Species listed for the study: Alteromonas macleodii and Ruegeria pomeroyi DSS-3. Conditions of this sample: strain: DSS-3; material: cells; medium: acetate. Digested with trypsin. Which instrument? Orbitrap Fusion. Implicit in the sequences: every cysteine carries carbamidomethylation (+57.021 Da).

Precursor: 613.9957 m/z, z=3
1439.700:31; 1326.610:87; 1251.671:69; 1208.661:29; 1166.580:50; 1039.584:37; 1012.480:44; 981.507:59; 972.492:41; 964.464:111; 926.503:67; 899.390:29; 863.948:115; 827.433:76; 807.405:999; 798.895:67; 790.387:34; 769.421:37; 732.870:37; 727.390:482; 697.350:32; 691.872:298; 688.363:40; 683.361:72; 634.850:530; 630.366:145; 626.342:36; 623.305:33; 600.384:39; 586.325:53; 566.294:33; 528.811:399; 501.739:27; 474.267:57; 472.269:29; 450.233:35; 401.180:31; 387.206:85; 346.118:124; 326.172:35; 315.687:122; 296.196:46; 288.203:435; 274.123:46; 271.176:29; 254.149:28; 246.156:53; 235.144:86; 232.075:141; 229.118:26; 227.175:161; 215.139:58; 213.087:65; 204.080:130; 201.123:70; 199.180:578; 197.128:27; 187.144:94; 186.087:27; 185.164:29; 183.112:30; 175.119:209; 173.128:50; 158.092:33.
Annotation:
- 175.119: y1
- 288.203: y2
- 474.267: y4
- 630.366: y5
- 315.687: y5++
- 472.269: y8++
- 528.811: y9++
- 586.325: y10++
- 634.850: y11++
- 691.872: y12++
- 727.390: y13++
- 807.405: y14++
- 863.948: y15++
- 227.175: b2
- 387.206: b3
- 158.092: y1-NH3
- 271.176: y2-NH3
- 827.433: y7-NH3
- 926.503: y8-NH3
- 1039.584: y9-NH3
- 1251.671: y11-NH3
- 626.342: y11-NH3++
- 683.361: y12-NH3++
- 798.895: y14-NH3++
- 199.180: a2
- 186.087: internal-AN
- 201.123: internal-DI-CO
- 204.080: internal-CA-CO
- 213.087: internal-PD
- 229.118: internal-DI
- 232.075: internal-CA
- 274.123: internal-LC
- 326.172: internal-PDI
- 346.118: internal-CAN
Top hit: LLCANPDIVVDRGEIR [0.99]
Modifications: only the fixed ones | Calculated monoisotopic mass: 1838.9673 Da | Bond coverage: 12 of 15 | Protein match: HAD-superfamily subfamily IIA hydrolase, TIGR01459 (SPO3151, Q5LNQ2) | Position in protein: 165-180 | Measured neutral mass: 1838.965 Da | Residues the ladder does not order: V9-D11, G13-E14